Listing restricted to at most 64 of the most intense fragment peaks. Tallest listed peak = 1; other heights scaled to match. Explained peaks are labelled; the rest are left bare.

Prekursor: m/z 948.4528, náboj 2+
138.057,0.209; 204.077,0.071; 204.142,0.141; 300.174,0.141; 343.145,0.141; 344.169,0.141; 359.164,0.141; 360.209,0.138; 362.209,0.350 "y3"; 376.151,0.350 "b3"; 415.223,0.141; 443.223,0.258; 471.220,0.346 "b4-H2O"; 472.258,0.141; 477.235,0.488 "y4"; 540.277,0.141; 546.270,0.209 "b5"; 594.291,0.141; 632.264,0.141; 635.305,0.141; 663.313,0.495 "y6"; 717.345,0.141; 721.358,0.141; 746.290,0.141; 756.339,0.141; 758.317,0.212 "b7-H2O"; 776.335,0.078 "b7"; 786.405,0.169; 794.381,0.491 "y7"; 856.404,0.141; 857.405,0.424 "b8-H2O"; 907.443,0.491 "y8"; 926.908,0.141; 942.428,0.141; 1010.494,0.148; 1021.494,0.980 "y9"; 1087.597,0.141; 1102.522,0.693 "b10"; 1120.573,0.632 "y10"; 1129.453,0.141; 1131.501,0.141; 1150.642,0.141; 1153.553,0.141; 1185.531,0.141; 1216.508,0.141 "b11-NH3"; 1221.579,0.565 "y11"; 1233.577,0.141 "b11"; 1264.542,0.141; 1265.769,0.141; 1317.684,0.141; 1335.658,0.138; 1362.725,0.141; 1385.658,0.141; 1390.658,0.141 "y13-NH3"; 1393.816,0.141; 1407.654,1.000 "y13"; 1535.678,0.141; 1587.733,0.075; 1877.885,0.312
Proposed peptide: [-17.0265]-QYTIGETVNLMSVDSQK - 99%
Chemical formula: C81H130N20O30S
Theoretical neutral mass: 1894.8982 Da
Bond coverage: 11 of 16
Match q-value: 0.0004
Measured neutral mass: 1894.891 Da

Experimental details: Protease: trypsin.